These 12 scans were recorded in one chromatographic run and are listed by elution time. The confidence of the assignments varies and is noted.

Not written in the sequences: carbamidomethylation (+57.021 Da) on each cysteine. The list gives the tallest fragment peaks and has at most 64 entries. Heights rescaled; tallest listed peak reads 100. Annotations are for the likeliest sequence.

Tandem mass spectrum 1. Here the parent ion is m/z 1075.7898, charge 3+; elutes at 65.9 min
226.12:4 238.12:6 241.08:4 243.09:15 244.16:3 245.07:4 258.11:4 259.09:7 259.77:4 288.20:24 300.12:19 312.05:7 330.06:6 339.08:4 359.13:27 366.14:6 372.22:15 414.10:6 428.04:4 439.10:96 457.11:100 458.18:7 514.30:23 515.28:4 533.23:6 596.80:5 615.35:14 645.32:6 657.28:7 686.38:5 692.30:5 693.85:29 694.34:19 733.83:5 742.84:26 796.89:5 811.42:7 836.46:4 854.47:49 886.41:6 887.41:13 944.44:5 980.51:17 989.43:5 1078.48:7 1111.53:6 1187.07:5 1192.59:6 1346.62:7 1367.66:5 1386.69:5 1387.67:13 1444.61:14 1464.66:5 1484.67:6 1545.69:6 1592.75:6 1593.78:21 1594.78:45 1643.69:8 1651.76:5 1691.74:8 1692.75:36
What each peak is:
288.20: y2
300.12: int. PSD
514.30: y4
596.80: y12-98^2
615.35: y5
645.32: y13-98^2
657.28: b7
686.38: y6
693.85: y14-98^2
733.83: y14-18^2
742.84: y14^2
836.46: y8-18
854.47: y8
980.51: y10-98
1078.48: y10
1192.59: y12-98
1386.69: y14-98
1484.67: y14
1643.69: b16-98
Peptide: AQPSDSAPEKGNKS(+79.97)PS(+79.97)PPPDGS(+79.97)PAATPEIR (0.70)

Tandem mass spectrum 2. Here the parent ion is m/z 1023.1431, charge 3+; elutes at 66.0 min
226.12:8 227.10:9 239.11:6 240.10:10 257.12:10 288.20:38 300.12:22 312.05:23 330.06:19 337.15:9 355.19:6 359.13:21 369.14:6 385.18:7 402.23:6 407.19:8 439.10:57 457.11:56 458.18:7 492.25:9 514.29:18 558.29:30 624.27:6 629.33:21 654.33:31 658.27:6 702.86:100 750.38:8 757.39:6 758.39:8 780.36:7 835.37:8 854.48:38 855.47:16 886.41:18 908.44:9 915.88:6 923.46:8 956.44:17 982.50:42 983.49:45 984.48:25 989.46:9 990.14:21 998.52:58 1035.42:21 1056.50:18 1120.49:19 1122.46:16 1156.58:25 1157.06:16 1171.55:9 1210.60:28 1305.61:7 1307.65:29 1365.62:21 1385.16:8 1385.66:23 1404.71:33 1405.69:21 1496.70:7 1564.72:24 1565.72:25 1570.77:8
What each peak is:
288.20: y2
300.12: int. PSD
355.19: int. PEK
407.19: int. PPPD
458.18: int. PSDSA
514.29: y4
654.33: y13^2
702.86: y14^2
854.48: y8
998.52: y10
1210.60: y12
1307.65: y13
1404.71: y14
1570.77: y16-18
Peptide: AQPSDSAPEKGNKS(+79.97)PSPPPDGSPAATPEIR with an M+2 precursor (0.30); else AQPSDSAPEKGNKSPS(+79.97)PPPDGSPAATPEIR with an M+2 precursor (0.25); else AQPS(+79.97)DSAPEKGN(+0.98)KSPSPPPDGSPAATPEIR with an M+1 precursor (0.20); else AQPSDS(+79.97)APEKGNKSPSPPPDGSPAATPEIR with an M+2 precursor (0.05)

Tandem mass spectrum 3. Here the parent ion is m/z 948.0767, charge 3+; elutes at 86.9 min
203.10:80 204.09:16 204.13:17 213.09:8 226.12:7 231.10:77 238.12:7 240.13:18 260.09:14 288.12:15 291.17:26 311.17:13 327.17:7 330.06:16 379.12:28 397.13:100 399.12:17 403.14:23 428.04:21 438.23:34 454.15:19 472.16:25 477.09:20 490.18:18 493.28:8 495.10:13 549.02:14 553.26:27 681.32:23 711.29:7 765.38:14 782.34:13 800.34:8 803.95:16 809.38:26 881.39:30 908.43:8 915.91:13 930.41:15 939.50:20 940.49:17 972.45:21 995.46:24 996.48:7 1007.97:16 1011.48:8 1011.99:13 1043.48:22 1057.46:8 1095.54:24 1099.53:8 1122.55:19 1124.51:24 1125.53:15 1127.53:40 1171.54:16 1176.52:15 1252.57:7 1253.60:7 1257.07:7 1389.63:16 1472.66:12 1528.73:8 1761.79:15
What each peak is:
203.10: a2
204.13: y2
213.09: b2-18
226.12: int. PQ
231.10: b2
240.13: int. PAA
260.09: int. GDS
288.12: b3
291.17: y3
311.17: int. PAAA
327.17: int. SPAA
403.14: b4
438.23: y4
472.16: b5-18
490.18: b5
553.26: y5
681.32: y6
711.29: b8-18
782.34: b9-18
800.34: b9
809.38: y7
881.39: y15^2
908.43: y8
915.91: y16-98^2
972.45: y17-98^2
995.46: y9
1007.97: y18-98^2
1043.48: y19-98^2
1124.51: y10
1127.53: y21-98^2
1176.52: y21^2
1252.57: y11
1257.07: y24-98^2
1389.63: y12
1472.66: y13-64
1761.79: y15
Peptide: TEGDSPAAALS(+79.97)PQM(+15.99)HQESVQQDFSGK with an M+1 precursor (0.85); else TEGDSPAAALS(+79.97)P(+15.99)QMHQESVQQDFSGK with an M+1 precursor (0.15)
The fragments leave the site open.
Chemical formula: C114H178N33O48PS
Backbone bonds with an ion: 17 of 25

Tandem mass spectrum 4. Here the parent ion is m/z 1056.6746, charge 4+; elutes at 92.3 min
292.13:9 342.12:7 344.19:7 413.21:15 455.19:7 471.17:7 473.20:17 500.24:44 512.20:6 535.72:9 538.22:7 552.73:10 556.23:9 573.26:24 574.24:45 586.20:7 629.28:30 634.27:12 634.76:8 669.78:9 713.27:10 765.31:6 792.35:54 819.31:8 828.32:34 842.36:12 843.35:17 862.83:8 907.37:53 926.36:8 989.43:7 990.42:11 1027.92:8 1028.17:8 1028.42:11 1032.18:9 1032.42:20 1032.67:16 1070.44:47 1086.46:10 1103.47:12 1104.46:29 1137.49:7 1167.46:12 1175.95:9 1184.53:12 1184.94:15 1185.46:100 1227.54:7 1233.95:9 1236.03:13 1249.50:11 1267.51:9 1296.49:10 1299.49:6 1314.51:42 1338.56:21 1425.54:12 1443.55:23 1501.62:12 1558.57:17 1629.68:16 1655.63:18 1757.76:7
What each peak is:
292.13: int. YQ
344.19: int. GGKT
413.21: y3
455.19: b5-18
471.17: int. PDEE
473.20: b5
500.24: y4
535.72: y8^2
552.73: b11^2
556.23: b6-18
574.24: b6
586.20: int. PDEED
629.28: y5
634.27: b12^2
669.78: b13^2
713.27: y11-18^2
792.35: y6
819.31: y13-18^2
828.32: y13^2
843.35: b9
862.83: y14-18^2
907.37: y7
990.42: b10
1032.18: precursor-98^4
1032.42: precursor-98^4 iso1
1032.67: precursor-98^4 iso2
1070.44: y8
1086.46: b11-18
1104.46: b11
1167.46: y9-18
1185.46: y9
1233.95: y20^2
1236.03: b23-98^2
1249.50: b12-18
1267.51: b12
1296.49: y10-18
1314.51: y10
1338.56: b13
1425.54: y11-18
1443.55: y11
1501.62: b14
1558.57: y12
1629.68: b15
1655.63: y13
1757.76: b16
Peptide: DN(+0.98)GGKTPGDFNYAYQKPES(+79.97)TTESPDEEDYDYESHEK (0.90)
Chemical formula: C177H248N43O76P
Precursor error: +2.2 ppm
Backbone bonds with an ion: 21 of 35
From protein: Microtubule-associated protein 1B (Map1b, P15205)
Organism: Rattus norvegicus

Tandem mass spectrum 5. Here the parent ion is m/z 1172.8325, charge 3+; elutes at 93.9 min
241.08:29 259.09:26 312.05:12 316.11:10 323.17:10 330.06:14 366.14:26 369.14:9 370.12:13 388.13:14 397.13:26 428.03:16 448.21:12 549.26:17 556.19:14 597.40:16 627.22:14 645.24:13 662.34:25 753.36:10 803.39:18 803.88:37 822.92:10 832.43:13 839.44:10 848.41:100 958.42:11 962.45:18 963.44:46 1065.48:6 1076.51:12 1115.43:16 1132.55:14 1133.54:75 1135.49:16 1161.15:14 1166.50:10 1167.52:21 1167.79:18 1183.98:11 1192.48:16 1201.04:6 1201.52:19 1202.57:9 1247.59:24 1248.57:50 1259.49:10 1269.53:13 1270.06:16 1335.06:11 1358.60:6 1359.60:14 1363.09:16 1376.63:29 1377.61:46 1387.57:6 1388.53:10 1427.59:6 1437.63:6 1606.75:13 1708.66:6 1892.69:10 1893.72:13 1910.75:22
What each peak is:
241.08: b2-18
259.09: b2
316.11: int. EEG
323.17: y6-17^2
370.12: b3-18
388.13: b3
448.21: y4
549.26: y5
556.19: b5-18
627.22: b6-18
645.24: b6
662.34: y6
803.39: y15^2
848.41: y8
963.44: y9
1076.51: y10
1115.43: b10
1133.54: y11
1166.50: precursor-18^3
1201.04: y23^2
1247.59: y12
1259.49: b12
1358.60: y13-18
1359.60: y13-17
1376.63: y13
1427.59: b27^2
1708.66: b16
1892.69: b18-18
1893.72: b18-17
1910.75: b18
Peptide: EEEEGAFGEHGSQGTYSDTKENGIN(+0.98)GELTSADR with an M+1 precursor (0.85)
Chemical formula: C143H215N41O63
Backbone bonds with an ion: 16 of 32
From protein: Microtubule-associated protein 2 (Map2, P15146)
Organism: Rattus norvegicus

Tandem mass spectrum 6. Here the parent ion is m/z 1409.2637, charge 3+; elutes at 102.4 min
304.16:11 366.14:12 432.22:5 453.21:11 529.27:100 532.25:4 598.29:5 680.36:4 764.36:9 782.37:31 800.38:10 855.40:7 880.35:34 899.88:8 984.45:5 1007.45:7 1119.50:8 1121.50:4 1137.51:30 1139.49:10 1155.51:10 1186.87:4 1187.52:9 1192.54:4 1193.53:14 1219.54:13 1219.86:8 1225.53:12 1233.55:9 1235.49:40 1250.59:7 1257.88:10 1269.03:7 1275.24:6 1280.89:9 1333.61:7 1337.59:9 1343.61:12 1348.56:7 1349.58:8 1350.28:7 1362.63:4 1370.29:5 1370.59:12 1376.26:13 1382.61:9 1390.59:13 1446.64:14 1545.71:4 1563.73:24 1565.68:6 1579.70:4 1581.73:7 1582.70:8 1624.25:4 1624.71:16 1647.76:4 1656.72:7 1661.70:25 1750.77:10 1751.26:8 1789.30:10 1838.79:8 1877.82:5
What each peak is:
304.16: y2
432.22: y3
453.21: b5-98
529.27: y4
532.25: int. PPAHE
598.29: y5-98
782.37: y7-98
855.40: b9-98
880.35: y7
899.88: y15^2
984.45: b10-98
1137.51: y10-98
1233.55: b24-98^2
1235.49: y10
1250.59: y11-98
1348.56: y11
1349.58: y11 iso1
1376.26: precursor-98^3
1446.64: b28-98^2
1563.73: y14-98
1647.76: b17-98
1656.72: b16-18
1661.70: y14
1789.30: y32^2
Peptide: ASQPS(+79.97)PPAHEAGYSTLAQSYTSDHPSELPEEPSS(+79.97)PQER with an M+1 precursor (0.75); else AS(+79.97)QPSPPAHEAGYSTLAQSYTSDHPSELPEEPSS(+79.97)PQER with an M+1 precursor (0.10)
The fragments leave the site open.
From protein: Microtubule-associated protein 2 (Map2, P15146)
Organism: Rattus norvegicus

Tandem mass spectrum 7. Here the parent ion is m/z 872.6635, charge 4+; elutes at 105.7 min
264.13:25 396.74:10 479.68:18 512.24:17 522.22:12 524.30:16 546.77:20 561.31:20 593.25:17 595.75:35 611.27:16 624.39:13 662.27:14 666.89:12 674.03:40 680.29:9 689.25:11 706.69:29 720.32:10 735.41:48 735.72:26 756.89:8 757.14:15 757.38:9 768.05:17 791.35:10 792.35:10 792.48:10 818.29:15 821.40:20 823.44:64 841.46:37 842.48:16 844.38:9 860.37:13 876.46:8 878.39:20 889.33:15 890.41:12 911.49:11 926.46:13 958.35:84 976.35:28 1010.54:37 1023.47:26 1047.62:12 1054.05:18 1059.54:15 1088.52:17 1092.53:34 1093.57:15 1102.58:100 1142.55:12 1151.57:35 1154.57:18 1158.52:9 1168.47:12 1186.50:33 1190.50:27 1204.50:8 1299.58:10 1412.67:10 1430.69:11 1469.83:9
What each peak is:
396.74: y7^2
524.30: y10^2
561.31: y16^3
611.27: int. PPEEAS
624.39: y5
666.89: y13^2
689.25: b6
706.69: y20^3
720.32: b7-98
735.41: y14^2
768.05: y22^3
791.35: b8-98
792.48: y7
818.29: b7
841.46: y16^2
876.46: y17-17^2
878.39: b9-98
889.33: b8
911.49: y18-18^2
958.35: b9-18
976.35: b9
1010.54: y20-98^2
1047.62: y10
1054.05: y21-98^2
1059.54: y20^2
1088.52: b11-98
1102.58: y22-98^2
1142.55: y22-18^2
1151.57: y22^2
1186.50: b11
1299.58: b26-98^2
1469.83: y14
Peptide: T(+79.97)PSPPEEASPLPSPT(+79.97)ASPN(+0.98)HTLAPASPAPVRPR (0.90)
Chemical formula: C146H233N41O54P2
Precursor error: +0.8 ppm
Backbone bonds with an ion: 12 of 32

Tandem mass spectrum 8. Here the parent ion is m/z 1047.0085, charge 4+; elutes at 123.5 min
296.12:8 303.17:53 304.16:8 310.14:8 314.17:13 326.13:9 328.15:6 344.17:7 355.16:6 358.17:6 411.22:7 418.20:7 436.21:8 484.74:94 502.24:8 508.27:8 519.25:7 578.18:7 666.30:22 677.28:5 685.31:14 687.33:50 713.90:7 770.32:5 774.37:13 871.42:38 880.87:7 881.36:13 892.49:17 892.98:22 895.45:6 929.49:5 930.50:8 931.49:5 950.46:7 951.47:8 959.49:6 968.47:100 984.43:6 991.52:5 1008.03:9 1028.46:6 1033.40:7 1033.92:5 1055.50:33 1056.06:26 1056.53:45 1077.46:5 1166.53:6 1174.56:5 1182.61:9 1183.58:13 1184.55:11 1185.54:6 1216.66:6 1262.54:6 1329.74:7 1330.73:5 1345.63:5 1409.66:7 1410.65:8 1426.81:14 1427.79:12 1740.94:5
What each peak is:
303.17: y2
310.14: int. PTE-18
314.17: b3
328.15: int. PTE
344.17: y6^2
355.16: int. PEQ
358.17: int. PPY
411.22: b4
418.20: y3
436.21: y8^2
484.74: y9^2
508.27: b5
519.25: y4
578.18: int. PSS(+79.97)PE
685.31: int. PPYPTE
687.33: y6
774.37: y7
871.42: y8
880.87: y16^2
881.36: y16^2 iso1
929.49: b9
930.50: b9 iso1
950.46: y9-18
951.47: y9-18 iso1
968.47: y9
1055.50: y10
1056.53: b11-17
1166.53: y11-17
1409.66: y13
Peptide: LEAPPPPNLGSGLGTKPLPPYPTEPSS(+79.97)PEQSPPSPATDQR with an M+1 precursor (0.40); else LEAPPPPNLGSGLGTKPLPPYPTEPS(+79.97)SPEQ(+0.98)SPPSPATDQR (0.20); else LEAPPPPNLGSGLGTKPLPPYPTEPS(+79.97)SPEQSPPSPATDQR with an M+1 precursor (0.10); else LEAPPPPN(+0.98)LGSGLGTKPLPPYPTEPS(+79.97)SPEQSPPSPATDQR (0.10)

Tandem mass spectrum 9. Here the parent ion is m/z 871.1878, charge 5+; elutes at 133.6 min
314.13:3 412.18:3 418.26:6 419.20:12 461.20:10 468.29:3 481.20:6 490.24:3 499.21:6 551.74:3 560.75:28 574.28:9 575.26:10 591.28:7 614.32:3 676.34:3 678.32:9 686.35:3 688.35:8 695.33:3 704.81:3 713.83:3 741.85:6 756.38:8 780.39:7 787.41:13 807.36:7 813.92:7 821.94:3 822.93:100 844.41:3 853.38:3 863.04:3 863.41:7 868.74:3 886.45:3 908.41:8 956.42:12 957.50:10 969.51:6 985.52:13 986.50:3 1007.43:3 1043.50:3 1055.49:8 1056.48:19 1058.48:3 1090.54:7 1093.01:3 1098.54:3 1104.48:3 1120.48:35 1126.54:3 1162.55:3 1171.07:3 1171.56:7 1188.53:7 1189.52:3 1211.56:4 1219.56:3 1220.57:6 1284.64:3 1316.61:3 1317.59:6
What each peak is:
314.13: int. ESP
412.18: int. PGQE
419.20: y3
461.20: b4
490.24: y4
499.21: int. PGQES
551.74: y10-18^2
560.75: y10^2
574.28: b5
591.28: y5
614.32: y6-64
678.32: y6
756.38: b7-98
807.36: y7
844.41: y8-64
908.41: y8
1056.48: y10-64
1120.48: y10
1188.53: b11-98
1219.56: y11
1220.57: y11 iso1
1316.61: y12
1317.59: b24^2
Peptide: SPFEIIS(+79.97)PPAS(+79.97)PPEMTGQRVPSAPGQESPVPDTESTAPM(+15.99)R with an M+1 precursor (0.30); else SPFEIIS(+79.97)PPASPPEMTGQRVPSAPGQES(+79.97)PVPDTESTAPM(+15.99)R with an M+1 precursor (0.20); else SPFEIIS(+79.97)PPAS(+79.97)PPEMTGQ(+0.98)RVPSAPGQESPVPDTESTAPM(+15.99)R (0.10); else SPFEIIS(+79.97)PPASPPEMTGQRVPS(+79.97)APGQESPVPDTESTAPM(+15.99)R with an M+1 precursor (0.05)

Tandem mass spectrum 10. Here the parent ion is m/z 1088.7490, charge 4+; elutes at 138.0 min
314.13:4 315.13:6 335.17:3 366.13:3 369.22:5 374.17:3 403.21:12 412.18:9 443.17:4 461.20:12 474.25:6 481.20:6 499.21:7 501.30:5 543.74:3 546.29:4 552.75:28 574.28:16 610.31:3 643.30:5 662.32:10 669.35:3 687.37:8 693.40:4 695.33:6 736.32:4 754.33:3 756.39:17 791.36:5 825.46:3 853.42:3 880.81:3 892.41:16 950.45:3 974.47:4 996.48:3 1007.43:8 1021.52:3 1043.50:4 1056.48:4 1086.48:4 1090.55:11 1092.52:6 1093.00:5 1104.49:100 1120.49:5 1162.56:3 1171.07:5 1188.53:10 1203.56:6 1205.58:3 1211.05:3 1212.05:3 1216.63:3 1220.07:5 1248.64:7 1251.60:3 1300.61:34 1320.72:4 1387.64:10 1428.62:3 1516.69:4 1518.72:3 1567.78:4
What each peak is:
314.13: int. ESP
315.13: int. GQE
374.17: int. PFE
403.21: y3
412.18: int. PGQE
443.17: int. PDTE
461.20: b4
474.25: y4
499.21: int. PGQES
543.74: y10-18^2
546.29: a5
552.75: y10^2
574.28: b5
662.32: y6
669.35: b6-18
687.37: b6
756.39: b7-98
791.36: y7
892.41: y8
1007.43: y9
1021.52: b10-98
1086.48: y10-18
1104.49: y10
1188.53: b11-98
1203.56: y11
1300.61: y12
1387.64: y13
1516.69: y14
Peptide: SPFEIIS(+79.97)PPAS(+79.97)PPEM(+15.99)TGQRVPSAPGQESPVPDTESTAPMR with an M+1 precursor (0.45); else SPFEIIS(+79.97)PPASPPEMT(+79.97)GQRVPSAP(+15.99)GQESPVPDTESTAPMR with an M+1 precursor (0.25); else SPFEIIS(+79.97)PPASPPEM(+15.99)TGQRVPS(+79.97)APGQESPVPDTESTAPMR with an M+1 precursor (0.05)
The fragments leave the site open.

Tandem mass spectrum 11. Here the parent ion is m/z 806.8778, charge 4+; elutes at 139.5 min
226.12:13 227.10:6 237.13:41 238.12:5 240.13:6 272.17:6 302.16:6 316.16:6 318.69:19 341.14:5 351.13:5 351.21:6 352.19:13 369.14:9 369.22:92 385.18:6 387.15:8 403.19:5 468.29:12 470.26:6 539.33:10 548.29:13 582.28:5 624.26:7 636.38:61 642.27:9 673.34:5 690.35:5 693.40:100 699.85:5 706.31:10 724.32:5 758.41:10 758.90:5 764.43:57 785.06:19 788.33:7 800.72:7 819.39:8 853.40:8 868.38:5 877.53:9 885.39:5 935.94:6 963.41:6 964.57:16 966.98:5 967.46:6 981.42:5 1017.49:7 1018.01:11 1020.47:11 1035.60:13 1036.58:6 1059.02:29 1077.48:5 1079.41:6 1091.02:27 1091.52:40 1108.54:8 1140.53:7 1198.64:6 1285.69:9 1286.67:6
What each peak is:
226.12: int. PQ
272.17: y2
316.16: int. PAF
318.69: y6^2
352.19: y3-17
369.22: y3
387.15: b4-98
403.19: int. PAFS
468.29: y4
539.33: y5
636.38: y6
642.27: b7-98
693.40: y7
764.43: y8
877.53: y9
964.57: y10
981.42: b10-98
1035.60: y11
1079.41: b10
1198.64: y12
1285.69: y13
Peptide: ETSS(+79.97)PASPQNLQSDTPAFSYASLAGPAVPPR with an M+1 precursor (0.35); else ETSSPAS(+79.97)PQNLQSDTPAFSYASLAGPAVPPR with an M+1 precursor (0.30); else ETSSPASPQNLQSDT(+79.97)PAFSYASLAGPAVPPR with an M+1 precursor (0.10); else ETSSPASPQNLQS(+79.97)DTPAFSYASLAGPAVPPR with an M+1 precursor (0.05)
The fragments leave the site open.

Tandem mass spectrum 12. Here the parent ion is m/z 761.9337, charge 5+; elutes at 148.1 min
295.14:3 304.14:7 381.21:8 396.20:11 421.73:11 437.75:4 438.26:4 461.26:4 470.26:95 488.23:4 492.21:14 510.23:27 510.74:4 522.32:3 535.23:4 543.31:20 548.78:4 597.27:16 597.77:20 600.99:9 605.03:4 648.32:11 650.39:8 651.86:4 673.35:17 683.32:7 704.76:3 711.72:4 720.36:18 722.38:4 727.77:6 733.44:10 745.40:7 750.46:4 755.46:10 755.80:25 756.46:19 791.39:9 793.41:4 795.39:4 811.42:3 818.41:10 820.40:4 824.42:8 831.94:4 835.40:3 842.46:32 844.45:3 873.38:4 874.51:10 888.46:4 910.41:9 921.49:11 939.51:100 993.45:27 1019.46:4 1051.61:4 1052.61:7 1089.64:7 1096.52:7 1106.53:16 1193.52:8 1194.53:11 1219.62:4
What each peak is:
295.14: b6-18^2
304.14: b6^2
396.20: b8^2
421.73: y8^2
461.26: y9-18^2
470.26: y9^2
488.23: b10-18^2
492.21: b5-18
510.23: b5
543.31: y5
720.36: b7
745.40: y7
791.39: b8
842.46: y8
921.49: y9-18
939.51: y9
993.45: b10
1106.53: b11
1219.62: b12
Peptide: GHDLSPLASDILTNTS(+79.97)GS(+79.97)MDEGDDYLPPTTPAVEK with an M+2 precursor (0.15); else GHDLSPLASDILT(+79.97)NTS(+79.97)GSMDEGDDYLPPTTPAVEK with an M+2 precursor (0.10); else GHDLSPLASDILTNTS(+79.97)GSMDEGDDY(+79.97)LPPTTPAVEK with an M+2 precursor (0.10); else GHDLSPLASDILT(+79.97)NTSGS(+79.97)MDEGDDYLPPTTPAVEK with an M+2 precursor (0.10)
The fragments leave the site open.

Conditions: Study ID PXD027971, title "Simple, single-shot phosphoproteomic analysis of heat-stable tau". The study covers Macaca mulatta and Rattus norvegicus. Protease: trypsin. Note that the instrument was Q Exactive.